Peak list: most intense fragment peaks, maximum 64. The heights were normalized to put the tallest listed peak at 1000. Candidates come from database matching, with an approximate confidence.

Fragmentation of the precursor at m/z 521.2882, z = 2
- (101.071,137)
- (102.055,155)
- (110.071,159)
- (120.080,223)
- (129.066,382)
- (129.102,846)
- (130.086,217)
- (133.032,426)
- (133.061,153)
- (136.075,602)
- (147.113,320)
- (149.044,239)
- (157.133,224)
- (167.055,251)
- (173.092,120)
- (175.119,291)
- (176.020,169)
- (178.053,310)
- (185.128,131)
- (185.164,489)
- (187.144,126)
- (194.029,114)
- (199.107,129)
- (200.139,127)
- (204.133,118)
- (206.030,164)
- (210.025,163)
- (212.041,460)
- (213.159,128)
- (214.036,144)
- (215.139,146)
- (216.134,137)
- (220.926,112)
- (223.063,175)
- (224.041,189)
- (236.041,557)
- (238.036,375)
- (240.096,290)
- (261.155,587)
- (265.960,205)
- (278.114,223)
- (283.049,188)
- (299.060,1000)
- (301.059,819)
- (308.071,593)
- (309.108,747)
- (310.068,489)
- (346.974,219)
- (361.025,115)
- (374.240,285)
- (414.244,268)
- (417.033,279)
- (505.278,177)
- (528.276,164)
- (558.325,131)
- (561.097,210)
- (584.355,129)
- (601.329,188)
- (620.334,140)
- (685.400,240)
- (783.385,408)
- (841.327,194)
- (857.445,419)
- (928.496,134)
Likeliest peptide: LAGDTGLPAAR [high, 90%]
Mods: none
Calculated mass: 1040.5615 Da
Error: +0.4 ppm
Explained intensity: 9%
Observed mass: 1040.562 Da
Stretches of unproven order: L1-A2, G3-D4, G6-L7, P8-A10
Assigned peaks: 157.133 -> a2+, 175.119 -> y1+, 185.128 -> b2+, 414.244 -> y4+, 584.355 -> y6+, 685.400 -> y7+, 857.445 -> y9+

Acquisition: Digestion was done with trypsin. Multiply charged fragments may be listed at their singly charged m/z, since the data were charge-deconvoluted.